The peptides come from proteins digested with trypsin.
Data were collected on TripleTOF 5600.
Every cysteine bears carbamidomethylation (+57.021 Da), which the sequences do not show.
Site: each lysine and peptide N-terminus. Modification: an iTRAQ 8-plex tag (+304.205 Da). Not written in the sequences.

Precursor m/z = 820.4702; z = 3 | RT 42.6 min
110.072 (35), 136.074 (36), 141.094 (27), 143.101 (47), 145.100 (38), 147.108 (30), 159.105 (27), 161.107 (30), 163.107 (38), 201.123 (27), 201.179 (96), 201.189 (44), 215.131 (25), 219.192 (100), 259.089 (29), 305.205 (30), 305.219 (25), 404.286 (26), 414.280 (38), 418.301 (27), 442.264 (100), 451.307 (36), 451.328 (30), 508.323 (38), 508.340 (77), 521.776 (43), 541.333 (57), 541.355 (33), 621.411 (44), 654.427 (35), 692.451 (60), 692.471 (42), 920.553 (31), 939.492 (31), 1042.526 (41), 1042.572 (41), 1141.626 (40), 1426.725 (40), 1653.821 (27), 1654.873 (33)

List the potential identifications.
HVLGTN(+0.98)DVIDGLDIALGK
Confidence: 95%

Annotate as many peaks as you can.
  451.307 y1
  508.340 y2
  621.411 y3
  692.451 y4
  920.553 y6
  442.264 b1
  541.333 b2
  654.427 b3
  1042.526 b7
  521.776 b7 2+
  1141.626 b8
  1426.725 b11
  1654.873 b13
  508.323 y7-H2O 2+
  414.280 a1
  110.072 immonium H

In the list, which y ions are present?
y1, y2, y3, y4 and y6.

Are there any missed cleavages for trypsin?
It has none.

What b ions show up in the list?
b1, b2, b3, b7, b8, b11 and b13.

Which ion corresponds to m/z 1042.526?
The identity of the m/z 1042.526 peak is b7: the first 7 residues (HVLGTND), charge 1+.